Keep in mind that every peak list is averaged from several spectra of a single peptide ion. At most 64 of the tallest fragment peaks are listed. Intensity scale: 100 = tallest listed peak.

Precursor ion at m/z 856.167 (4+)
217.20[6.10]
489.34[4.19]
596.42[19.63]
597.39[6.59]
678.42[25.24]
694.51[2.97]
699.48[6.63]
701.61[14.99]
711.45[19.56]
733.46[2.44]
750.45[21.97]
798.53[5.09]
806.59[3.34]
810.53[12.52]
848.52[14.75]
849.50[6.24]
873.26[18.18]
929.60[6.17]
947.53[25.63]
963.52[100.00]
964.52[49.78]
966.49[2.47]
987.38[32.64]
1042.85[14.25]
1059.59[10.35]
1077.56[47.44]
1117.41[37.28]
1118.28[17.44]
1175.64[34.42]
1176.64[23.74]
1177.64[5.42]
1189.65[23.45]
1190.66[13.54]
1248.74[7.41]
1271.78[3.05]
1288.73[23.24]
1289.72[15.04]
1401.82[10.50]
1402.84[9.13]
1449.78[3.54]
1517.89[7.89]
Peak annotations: 596.42 is y5 | 711.45 is y6 +D | 810.53 is y7 +V | 947.53 is y8 +H | 1175.64 is y10 +VE | 1288.73 is y11 +L | 1401.82 is y12 +L | 873.26 is y15²⁺ +DLD | 987.38 is y17²⁺ +VE | 1117.41 is y19²⁺ +ME | 678.42 is b6 | 848.52 is b8 +AV | 963.52 is b9 +D | 1189.65 is b11 +LL | 1449.78 is b13 +ME | 694.51 is y6-NH3 | 929.60 is y8-H2O | 1271.78 is y11-NH3 | 1042.85 is y18-H2O²⁺ | 701.61 is y12²⁺ or y18³⁺ | 1059.59 is b10-NH3 or y9-NH3 | 597.39 is y5+i | 849.50 is b8+i | 964.52 is b9+i | 1176.64 is y10+i | 1190.66 is b11+i | 1289.72 is y11+i | 1402.84 is y12+i
Sequence: HNAEPEAVDLLMEVEDLDLLVEHVDATNYK
Reliability: 90%
Competing matches: n/a
Mods: none
Molecular formula: C149H233N37O53S
Monoisotopic mass: 3420.6395 Da
Explained intensity: 81%

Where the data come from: Sampled organism(s): Zea mays. Fragmentation by HCD. Expect fragment mass errors of up to 0.5 m/z.